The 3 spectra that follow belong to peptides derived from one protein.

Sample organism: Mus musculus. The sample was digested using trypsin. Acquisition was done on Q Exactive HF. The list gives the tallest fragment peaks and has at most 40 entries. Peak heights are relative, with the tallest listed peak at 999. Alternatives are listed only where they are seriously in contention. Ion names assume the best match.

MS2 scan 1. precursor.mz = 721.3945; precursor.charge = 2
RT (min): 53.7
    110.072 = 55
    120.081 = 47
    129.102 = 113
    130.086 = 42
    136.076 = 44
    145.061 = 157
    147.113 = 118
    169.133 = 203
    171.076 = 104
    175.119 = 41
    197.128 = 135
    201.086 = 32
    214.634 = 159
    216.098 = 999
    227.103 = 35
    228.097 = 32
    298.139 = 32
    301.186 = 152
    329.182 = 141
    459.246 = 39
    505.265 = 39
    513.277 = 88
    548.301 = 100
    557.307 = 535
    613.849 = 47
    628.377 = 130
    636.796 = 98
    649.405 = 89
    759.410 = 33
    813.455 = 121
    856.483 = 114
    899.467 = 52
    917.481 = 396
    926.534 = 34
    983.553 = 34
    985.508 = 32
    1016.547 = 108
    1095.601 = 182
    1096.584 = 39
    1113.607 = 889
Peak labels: b(3) 216.098 | y(10) 1113.607 | y(10)²⁺ 557.307 | y(8) 917.481 | PV-CO internal 169.133 | y(10)-H2O 1095.601 | b(2) 145.061 | a(4) 301.186 | b(4) 329.182 | PV internal 197.128 | y(1) 147.113 | y(1)-H2O 129.102 | y(9) 1016.547 | y(10)-H2O²⁺ 548.301 | y(4) 513.277 | imm. H 110.072 | y(8)-H2O 899.467 | y(11)²⁺ 613.849 | imm. F 120.081 | y(1)-NH3 130.086 | y(8)²⁺ 459.246 | y(10)-NH3 1096.584 | y(6) 759.410
First choice: SGALPVGTFVQTHK, confident, 99%

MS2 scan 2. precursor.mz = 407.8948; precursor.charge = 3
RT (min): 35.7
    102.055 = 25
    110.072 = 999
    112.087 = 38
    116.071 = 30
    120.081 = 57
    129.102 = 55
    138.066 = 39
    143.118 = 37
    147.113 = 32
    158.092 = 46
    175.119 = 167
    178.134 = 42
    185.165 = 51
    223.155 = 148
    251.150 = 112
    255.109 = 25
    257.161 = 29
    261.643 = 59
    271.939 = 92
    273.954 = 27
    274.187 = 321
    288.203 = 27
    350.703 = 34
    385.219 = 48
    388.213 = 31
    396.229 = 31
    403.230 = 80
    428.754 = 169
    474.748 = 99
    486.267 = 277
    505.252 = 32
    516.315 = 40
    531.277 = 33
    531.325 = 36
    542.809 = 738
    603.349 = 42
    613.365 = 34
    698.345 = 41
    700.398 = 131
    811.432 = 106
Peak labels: imm. H 110.072 | y(9)²⁺ 542.809 | y(2) 274.187 | y(8)²⁺ 486.267 | y(7)²⁺ 428.754 | y(1) 175.119 | a(2) 223.155 | y(6) 700.398 | b(2) 251.150 | b(8)²⁺ 474.748 | y(3) 403.230 | b(4)²⁺ 261.643 | y(3)-H2O 385.219 | y(1)-NH3 158.092 | y(5) 603.349 | y(4) 516.315 | imm. R-NH3 112.087 | y(6)²⁺ 350.703 | b(4)-NH3 505.252 | y(2)-NH3 257.161 | imm. E 102.055
First choice: HLDRPSIEVR, confident, 99%

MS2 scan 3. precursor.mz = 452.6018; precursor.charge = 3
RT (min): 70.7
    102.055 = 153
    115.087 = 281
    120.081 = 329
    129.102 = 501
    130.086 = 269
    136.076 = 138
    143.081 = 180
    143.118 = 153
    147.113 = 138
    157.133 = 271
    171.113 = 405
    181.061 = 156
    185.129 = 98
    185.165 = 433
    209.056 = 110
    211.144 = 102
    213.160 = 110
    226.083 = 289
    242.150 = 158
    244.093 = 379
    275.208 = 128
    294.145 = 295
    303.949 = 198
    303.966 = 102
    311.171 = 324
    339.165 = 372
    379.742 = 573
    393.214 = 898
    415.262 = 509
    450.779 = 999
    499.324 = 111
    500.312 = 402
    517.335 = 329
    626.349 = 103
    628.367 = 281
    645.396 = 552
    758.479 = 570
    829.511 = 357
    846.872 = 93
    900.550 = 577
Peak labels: y(8)²⁺ 450.779 | y(8) 900.550 | y(6)²⁺ 379.742 | y(6) 758.479 | y(5) 645.396 | y(7)²⁺ 415.262 | y(1)-H2O 129.102 | LV-CO internal 185.165 | VA internal 171.113 | y(9)²⁺ 500.312 | b(2) 244.093 | b(3)-H2O 339.165 | y(7) 829.511 | y(4) 517.335 | b(2)-H2O 226.083 | y(5)-NH3 628.367 | AA-CO internal 115.087 | AL-CO internal 157.133 | y(1)-NH3 130.086 | AA internal 143.081 | LQ internal 242.150 | VA-CO internal 143.118 | a(1) 102.055 | y(1) 147.113 | y(2) 275.208 | y(4)-H2O 499.324 | LV internal 213.160 | AL internal 185.129
First choice: ENLVAALQELKK, confident, 99%

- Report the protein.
  Transcription elongation factor A N-terminal and central domain-containing protein 2 (Tceanc2, Q8R2M0).

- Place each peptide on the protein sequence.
  ENLVAALQELKK (56-67), HLDRPSIEVR (113-122), SGALPVGTFVQTHK (193-206).

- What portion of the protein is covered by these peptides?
  17% of the protein: 36 of 207 residues.